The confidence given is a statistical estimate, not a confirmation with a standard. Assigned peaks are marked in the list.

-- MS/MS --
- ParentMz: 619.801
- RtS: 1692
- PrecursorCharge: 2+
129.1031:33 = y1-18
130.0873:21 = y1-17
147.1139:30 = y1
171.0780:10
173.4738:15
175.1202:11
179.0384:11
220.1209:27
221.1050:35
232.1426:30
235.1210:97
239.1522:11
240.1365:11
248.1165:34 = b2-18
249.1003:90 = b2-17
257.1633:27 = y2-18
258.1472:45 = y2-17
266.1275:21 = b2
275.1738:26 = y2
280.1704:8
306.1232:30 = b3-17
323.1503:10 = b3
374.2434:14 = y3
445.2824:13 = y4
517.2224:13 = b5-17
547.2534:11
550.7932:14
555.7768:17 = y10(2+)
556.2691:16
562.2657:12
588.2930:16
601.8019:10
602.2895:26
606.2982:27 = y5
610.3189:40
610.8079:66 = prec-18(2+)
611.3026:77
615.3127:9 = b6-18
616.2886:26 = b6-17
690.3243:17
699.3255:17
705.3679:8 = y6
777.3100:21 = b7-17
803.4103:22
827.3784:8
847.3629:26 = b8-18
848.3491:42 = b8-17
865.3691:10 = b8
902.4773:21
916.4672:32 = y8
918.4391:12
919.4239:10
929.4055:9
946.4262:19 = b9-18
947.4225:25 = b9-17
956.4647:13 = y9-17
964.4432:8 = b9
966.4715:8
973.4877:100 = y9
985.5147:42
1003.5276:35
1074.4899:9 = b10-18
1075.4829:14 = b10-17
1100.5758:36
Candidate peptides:
- QHGPNVC(cm)AVQK	0.99
Modified residues: carboxymethylation on C7 | Formula: C51H83N17O17S | Share of listed intensity explained: 55% | Bond coverage: 9 of 10 | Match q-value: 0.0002 | Measured neutral mass: 1237.587 Da | Order not fixed by the main ion series: P4-N5

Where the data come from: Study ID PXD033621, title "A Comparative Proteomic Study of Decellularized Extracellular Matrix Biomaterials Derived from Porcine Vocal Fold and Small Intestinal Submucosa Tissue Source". Sampled organism(s): Sus scrofa. Recorded for this sample: material: small intestinal submucosa; treatment: decellularized (commercial). Peptides were generated by digestion with trypsin. The peptides were measured on Orbitrap Fusion.